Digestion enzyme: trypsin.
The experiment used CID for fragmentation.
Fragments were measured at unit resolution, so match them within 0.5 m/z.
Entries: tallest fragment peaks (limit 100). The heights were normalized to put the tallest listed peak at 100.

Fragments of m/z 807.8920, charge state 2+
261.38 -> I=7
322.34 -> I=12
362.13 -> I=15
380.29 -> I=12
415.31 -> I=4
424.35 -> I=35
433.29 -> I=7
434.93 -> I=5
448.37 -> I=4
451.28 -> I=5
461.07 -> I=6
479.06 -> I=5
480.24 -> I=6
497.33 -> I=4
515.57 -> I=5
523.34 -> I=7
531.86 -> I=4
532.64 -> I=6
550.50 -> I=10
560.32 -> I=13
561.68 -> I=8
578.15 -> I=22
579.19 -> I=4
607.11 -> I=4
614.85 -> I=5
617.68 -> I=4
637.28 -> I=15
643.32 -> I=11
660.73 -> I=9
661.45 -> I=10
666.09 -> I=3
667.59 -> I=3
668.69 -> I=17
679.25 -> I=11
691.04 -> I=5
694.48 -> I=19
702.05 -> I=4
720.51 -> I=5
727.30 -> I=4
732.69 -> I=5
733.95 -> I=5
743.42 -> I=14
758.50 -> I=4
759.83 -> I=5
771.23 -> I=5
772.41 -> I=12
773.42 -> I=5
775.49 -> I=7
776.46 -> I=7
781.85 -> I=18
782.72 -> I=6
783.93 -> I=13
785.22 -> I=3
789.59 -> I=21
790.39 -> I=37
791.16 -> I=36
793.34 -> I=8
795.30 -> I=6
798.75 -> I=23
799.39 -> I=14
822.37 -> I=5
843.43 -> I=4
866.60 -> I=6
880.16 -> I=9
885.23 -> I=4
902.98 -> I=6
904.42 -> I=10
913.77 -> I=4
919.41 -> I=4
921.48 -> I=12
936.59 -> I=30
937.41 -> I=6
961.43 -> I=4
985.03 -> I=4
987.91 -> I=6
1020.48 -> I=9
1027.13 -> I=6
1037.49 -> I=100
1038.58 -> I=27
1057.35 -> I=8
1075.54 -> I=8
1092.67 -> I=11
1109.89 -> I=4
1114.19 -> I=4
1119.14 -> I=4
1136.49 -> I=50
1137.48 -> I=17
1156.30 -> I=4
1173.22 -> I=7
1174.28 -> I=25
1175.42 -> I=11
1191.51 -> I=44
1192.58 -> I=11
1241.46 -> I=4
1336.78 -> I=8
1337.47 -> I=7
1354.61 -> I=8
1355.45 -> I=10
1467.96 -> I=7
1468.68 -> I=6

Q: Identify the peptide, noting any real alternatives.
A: YDTVVTNQGNVYNK, confident

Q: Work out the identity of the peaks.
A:
b(3)-H2O: 362.13
b(3): 380.29
y(3): 424.35
a(4): 451.28
y(4): 523.34
b(5)-H2O: 560.32
b(5): 578.15
b(5) iso1: 579.19
y(5): 637.28
b(6)-H2O: 661.45
b(6): 679.25
y(6): 694.48
b(7)-H2O: 775.49
b(7)-NH3: 776.46
b(7): 793.34
precursor-H2O^2: 798.75
y(7): 822.37
b(8)-NH3: 904.42
y(8)-NH3: 919.41
b(8): 921.48
y(8): 936.59
y(8) iso1: 937.41
b(9)-NH3: 961.43
y(9)-NH3: 1020.48
y(9): 1037.49
y(9) iso1: 1038.58
b(10)-NH3: 1075.54
b(10): 1092.67
y(10): 1136.49
y(10) iso1: 1137.48
b(11): 1191.51
b(11) iso1: 1192.58
b(12): 1354.61
b(13): 1468.68